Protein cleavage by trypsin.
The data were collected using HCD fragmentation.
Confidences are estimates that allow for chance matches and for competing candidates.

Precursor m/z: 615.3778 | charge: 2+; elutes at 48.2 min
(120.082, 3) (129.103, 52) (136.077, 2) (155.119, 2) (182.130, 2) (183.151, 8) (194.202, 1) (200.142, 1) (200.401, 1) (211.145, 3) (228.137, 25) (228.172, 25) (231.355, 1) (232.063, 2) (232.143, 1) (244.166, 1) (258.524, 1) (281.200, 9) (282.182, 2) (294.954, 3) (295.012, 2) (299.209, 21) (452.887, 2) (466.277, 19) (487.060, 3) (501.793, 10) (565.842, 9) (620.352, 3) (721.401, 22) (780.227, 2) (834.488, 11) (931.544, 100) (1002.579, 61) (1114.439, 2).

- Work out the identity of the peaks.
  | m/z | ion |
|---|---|
| 232.143 | y2 +GR |
| 620.352 | y5 +QFL |
| 721.401 | y6 +T |
| 834.488 | y7 +I |
| 931.544 | y8 +P |
| 466.277 | y8++ |
| 1002.579 | y9 +A |
| 501.793 | y9++ |
| 565.842 | y10++ +K |
| 228.172 | b2 +VK |
| 299.209 | b3 +A |
| 211.145 | b2-NH3 |
| 281.200 | b3-H2O |
| 282.182 | b3-NH3 |
| 200.142 | int KA |
| 120.082 | imm. F |

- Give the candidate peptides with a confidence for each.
  VKAPITQFLGR (0.99)